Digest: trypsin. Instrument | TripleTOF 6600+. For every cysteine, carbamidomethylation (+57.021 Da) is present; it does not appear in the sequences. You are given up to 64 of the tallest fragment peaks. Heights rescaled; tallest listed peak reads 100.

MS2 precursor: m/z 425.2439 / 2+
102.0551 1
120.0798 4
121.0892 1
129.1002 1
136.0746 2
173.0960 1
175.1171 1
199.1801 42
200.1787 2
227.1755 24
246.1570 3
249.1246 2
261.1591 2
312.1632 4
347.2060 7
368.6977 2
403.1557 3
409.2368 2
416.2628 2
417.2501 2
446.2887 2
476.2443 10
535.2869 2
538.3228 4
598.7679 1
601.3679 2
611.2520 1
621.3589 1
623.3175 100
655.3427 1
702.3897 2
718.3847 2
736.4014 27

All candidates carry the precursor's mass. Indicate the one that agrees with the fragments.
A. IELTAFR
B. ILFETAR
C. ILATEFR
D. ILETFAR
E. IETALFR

B = ILFETAR. Compare the matched b and y ions: 3 for A, 9 for B, 6 for C, 7 for D and 3 for E.

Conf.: near certain
Peak annotations:
175.1171,y1
246.1570,y2
347.2060,y3
476.2443,y4
623.3175,y5
312.1632,y5^2+
736.4014,y6
368.6977,y6^2+
227.1755,b2
718.3847,y6-H2O
199.1801,a2
261.1591,LF internal
102.0551,imm E
120.0798,imm F